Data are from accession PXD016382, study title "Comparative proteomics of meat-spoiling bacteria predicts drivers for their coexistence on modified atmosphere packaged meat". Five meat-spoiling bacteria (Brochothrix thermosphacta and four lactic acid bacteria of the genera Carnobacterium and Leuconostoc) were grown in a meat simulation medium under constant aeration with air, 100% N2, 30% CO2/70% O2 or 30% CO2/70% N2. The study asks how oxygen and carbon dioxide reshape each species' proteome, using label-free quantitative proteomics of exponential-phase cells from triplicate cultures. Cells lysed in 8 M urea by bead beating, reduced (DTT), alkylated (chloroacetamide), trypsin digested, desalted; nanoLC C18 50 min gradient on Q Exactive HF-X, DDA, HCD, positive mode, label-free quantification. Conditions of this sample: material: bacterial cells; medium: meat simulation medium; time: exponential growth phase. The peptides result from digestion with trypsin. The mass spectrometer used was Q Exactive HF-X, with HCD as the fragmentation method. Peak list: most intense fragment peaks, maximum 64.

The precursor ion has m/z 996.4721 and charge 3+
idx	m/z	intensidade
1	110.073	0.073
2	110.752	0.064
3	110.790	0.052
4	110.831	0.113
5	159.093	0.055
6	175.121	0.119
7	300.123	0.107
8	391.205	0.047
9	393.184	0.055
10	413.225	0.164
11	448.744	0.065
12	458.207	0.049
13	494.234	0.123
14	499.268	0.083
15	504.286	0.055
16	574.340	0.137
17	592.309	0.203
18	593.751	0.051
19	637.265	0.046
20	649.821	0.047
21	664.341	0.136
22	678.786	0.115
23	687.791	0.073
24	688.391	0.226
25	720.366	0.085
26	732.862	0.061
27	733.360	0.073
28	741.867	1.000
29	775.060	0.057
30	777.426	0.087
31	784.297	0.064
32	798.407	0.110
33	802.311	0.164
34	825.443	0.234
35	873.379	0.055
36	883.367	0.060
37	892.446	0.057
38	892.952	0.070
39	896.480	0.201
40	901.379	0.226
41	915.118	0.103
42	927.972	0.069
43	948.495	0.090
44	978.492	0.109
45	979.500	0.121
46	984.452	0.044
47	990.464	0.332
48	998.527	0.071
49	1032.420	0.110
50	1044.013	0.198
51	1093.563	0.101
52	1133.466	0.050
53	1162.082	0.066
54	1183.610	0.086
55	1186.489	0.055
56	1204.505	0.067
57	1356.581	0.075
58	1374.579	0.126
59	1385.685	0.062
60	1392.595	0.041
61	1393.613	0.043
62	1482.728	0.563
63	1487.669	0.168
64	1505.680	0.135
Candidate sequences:
  EDGSFEHVMTASTIPSDWTAHNGSAALR: 0.99
PTMs: none
Molecular formula: C127H191N37O45S
Mass error: +14.4 ppm
Bond coverage: 16 of 27
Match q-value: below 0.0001
Protein's organism: Leuconostoc gasicomitatum
Precursor neutral mass: 2986.394 Da
Order not shown by the fragments: E1-D2, G3-E6, S12-T13, P15-S16, H21-N22, G23-L27
Assigned peaks:
imm. H	110.073
imm. W	159.093
y1	175.121
internal-PSD	300.123
y8++	413.225
y9++	448.744
y10++	499.268
y6	574.340
y11++	592.309
b11-H2O++	593.751
b12-H2O++	637.265
y12++	649.821
b13-H2O++	687.791
y14-H2O++	732.862
y14-NH3++	733.360
y14++	741.867
b7-H2O	784.297
y15++	798.407
b7	802.311
y8	825.443
a8	873.379
b8-H2O	883.367
y17++	892.446
y17++ 13C	892.952
y9	896.480
b8	901.379
y26+++	915.118
y18++	927.972
y19++	978.492
prec-H2O+++	990.464
b9	1032.420
y20++	1044.013
b10	1133.466
y22++	1162.082
y11	1183.610
b11-H2O	1186.489
b11	1204.505
b13-H2O	1374.579
b13	1392.595
y14	1482.728
b14-H2O	1487.669
b14	1505.680